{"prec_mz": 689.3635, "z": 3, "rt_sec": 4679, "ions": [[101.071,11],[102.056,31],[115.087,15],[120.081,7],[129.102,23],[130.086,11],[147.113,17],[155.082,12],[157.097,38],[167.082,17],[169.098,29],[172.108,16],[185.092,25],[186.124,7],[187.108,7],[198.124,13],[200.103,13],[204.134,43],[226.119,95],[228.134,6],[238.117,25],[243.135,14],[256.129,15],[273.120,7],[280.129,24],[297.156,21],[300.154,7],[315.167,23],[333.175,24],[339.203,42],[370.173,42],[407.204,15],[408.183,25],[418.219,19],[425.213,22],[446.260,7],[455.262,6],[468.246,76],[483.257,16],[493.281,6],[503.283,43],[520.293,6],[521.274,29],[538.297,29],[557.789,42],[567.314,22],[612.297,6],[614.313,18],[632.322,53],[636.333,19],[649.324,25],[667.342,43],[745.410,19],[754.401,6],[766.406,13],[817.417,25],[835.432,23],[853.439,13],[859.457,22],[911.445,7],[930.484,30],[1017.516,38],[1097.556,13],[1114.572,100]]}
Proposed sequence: QAPQLEVSVPSANIEGLEGK (0.99)
Calculated mass: 2065.0691 Da
Precursor error: -0.2 ppm
Bond coverage: 18 of 19
Organism: Homo sapiens
Order taken from the database: Q1-A2
Assigned peaks: 101.071 [a1+]; 102.056 [immonium E]; 129.102 [y1-H2O+]; 130.086 [y1-NH3+]; 147.113 [y1+]; 157.097 [int PS-CO]; 167.082 [int PS-H2O]; 169.098 [int AP]; 172.108 [a2+]; 185.092 [int PS]; 186.124 [y2-H2O+]; 187.108 [y2-NH3+]; 198.124 [int PQ-CO]; 200.103 [b2+]; 204.134 [y2+]; 226.119 [int PQ]; 228.134 [int NI]; 238.117 [int PSA-H2O]; 243.135 [y5-H2O++]; 256.129 [int PSA]; 273.120 [int SAN]; 280.129 [b3-NH3+]; 297.156 [b3+]; 300.154 [int IEG]; 315.167 [y3-H2O+]; 333.175 [y3+]; 339.203 [int PQL]; 370.173 [int PSAN]; 407.204 [b4-H2O+]; 408.183 [b4-NH3+]; 425.213 [b4+]; 446.260 [y4+]; 468.246 [int PQLE]; 483.257 [int PSANI]; 503.283 [y5+]; 520.293 [b5-H2O+]; 521.274 [b5-NH3+]; 538.297 [b5+]; 557.789 [y11++]; 567.314 [int PQLEV]; 612.297 [int PSANIE]; 614.313 [y6-H2O+]; 632.322 [y6+]; 649.324 [b6-H2O+]; 667.342 [b6+]; 745.410 [y7+]; 766.406 [b7+]; 835.432 [b8-H2O+]; 853.439 [b8+]; 859.457 [y8+]; 930.484 [y9+]; 1017.516 [y10+]; 1097.556 [y11-NH3+]; 1114.572 [y11+]

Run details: The sample was taken from Homo sapiens. Conditions of this sample: material: primary macrophages; treatment: influenza A virus infection (H3N2 Udorn); time: 6 h; extract: phosphopeptide enrichment (iron affinity); method: Q Exactive positive DDA top10 HCD, 110 min gradient. Peptides were fragmented with HCD.